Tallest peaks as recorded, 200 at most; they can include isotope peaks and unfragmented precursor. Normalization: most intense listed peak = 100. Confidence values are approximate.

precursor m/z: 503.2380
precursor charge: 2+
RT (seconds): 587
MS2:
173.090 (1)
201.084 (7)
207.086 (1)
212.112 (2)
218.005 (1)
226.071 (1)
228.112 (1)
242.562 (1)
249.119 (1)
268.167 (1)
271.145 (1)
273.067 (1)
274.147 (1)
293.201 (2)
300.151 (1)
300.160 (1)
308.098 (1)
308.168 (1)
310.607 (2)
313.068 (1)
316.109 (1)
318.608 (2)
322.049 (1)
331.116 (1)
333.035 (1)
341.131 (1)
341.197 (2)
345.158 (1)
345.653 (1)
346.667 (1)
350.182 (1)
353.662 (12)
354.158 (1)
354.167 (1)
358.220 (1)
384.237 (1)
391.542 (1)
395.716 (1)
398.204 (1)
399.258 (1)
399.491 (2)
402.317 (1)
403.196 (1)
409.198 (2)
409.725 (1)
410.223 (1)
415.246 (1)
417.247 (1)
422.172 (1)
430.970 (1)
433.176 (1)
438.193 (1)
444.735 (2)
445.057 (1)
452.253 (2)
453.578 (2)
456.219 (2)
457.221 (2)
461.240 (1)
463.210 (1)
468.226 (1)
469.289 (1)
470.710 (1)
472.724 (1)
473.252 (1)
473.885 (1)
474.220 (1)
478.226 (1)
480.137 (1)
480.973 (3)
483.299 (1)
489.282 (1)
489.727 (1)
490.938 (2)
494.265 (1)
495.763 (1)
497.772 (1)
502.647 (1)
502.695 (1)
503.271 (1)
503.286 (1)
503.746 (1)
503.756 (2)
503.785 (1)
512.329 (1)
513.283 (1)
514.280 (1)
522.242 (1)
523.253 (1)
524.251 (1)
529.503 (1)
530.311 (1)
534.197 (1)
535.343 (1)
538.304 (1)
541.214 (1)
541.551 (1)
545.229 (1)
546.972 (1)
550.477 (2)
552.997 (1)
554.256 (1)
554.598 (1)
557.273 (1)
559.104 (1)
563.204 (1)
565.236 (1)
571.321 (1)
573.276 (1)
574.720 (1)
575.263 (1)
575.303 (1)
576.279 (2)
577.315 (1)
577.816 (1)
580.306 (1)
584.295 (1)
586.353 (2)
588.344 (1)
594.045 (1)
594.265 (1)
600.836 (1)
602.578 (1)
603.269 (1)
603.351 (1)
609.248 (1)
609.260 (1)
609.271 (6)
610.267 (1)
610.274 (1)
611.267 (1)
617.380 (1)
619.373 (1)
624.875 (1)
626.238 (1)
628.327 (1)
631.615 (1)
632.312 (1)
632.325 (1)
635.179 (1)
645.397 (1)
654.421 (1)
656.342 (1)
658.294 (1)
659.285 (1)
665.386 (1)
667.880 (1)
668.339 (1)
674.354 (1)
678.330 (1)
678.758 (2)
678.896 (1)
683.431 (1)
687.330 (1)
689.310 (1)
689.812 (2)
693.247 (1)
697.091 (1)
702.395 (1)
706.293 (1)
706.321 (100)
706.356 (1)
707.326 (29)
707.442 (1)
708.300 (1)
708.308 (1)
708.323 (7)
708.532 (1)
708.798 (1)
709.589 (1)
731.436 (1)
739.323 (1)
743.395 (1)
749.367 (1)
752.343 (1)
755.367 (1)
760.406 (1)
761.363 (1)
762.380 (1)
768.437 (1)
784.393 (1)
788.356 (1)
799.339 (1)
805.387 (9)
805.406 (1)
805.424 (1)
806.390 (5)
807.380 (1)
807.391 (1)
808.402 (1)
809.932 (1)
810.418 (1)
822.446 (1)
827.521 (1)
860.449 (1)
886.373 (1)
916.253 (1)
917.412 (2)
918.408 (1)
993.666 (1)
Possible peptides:
#1 AEVPSRDTM | fairly high
Modified residues: none
Molecular formula: C40H68N12O16S
Precursor error: +1.7 ppm
Share of listed intensity explained: 49%
Bond coverage: 5 of 8
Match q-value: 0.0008
Stretches of unproven order: A1-E2, R6-D7, T8-M9
Ion assignments:
173.09  a(2)+
201.08  b(2)+
300.15  b(3)+
353.66  y(6)++
403.20  y(7)++
456.22  internal-PSRD
522.24  y(4)+
609.27  y(5)+
610.27  y(5)+ iso1
706.32  y(6)+
707.33  y(6)+ iso1
755.37  b(7)+
788.36  y(7)-NH3+
805.39  y(7)+
806.39  y(7)+ iso1
807.39  y(7)+ iso2
917.41  y(8)-NH3+
918.41  y(8)-NH3+ iso1

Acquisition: Biological source: Mus musculus. Experimental condition: material: pancreas; extract: endogenous peptide extract. The analysis was done without digesting the sample with a protease. Analysis was carried out on timsTOF HT.